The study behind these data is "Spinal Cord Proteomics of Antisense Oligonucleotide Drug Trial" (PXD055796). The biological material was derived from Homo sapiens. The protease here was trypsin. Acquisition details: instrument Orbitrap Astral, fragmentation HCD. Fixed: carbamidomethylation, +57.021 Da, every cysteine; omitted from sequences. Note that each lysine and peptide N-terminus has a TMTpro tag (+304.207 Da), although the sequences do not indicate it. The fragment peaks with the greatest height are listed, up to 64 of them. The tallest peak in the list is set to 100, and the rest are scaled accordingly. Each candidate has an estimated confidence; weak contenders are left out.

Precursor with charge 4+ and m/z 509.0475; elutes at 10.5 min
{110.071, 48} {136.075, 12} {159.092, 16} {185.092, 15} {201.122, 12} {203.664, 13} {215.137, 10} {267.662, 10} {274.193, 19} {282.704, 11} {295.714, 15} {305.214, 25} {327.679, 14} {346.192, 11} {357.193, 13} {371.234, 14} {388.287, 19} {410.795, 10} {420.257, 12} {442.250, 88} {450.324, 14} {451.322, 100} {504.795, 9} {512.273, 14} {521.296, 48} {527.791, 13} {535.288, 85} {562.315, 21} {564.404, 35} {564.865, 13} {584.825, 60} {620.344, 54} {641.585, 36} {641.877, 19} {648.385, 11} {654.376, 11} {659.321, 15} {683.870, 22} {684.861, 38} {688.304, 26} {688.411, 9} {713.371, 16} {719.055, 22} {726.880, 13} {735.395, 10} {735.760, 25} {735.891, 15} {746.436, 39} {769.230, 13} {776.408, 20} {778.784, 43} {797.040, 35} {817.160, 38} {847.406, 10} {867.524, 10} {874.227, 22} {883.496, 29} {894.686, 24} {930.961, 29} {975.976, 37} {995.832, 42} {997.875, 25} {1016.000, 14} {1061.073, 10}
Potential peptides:
#1 EQALHWVAETLK (prob. 99%)
PTMs: only the fixed ones
Formula: C81[13C]14H151N19[15N]4O25
Theoretical neutral mass: 2032.1603 Da
Explained intensity: 47%
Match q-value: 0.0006
Protein match: Glutathione hydrolase 7 (GGT7, Q9UJ14)
Residues: 402-413
Species: Homo sapiens
Measured neutral mass: 2032.161 Da
Residues whose order the peaks leave open: E1-Q2, A3-L4
Annotation:
ion	m/z
H immonium	110.071
W immonium	159.092
TL internal	215.137
y2-NH3²⁺	274.193
y2²⁺	282.704
cleaved tag	305.214
WVA internal	357.193
b5²⁺	442.250
y1	451.322
parent-NH3⁴⁺	504.795
b6²⁺	535.288
b2	562.315
y2	564.404
b7²⁺	584.825
b8²⁺	620.344
b9²⁺	684.861
b10-NH3²⁺	726.880
b10²⁺	735.395
b10²⁺+i	735.891
b4	746.436
b5	883.496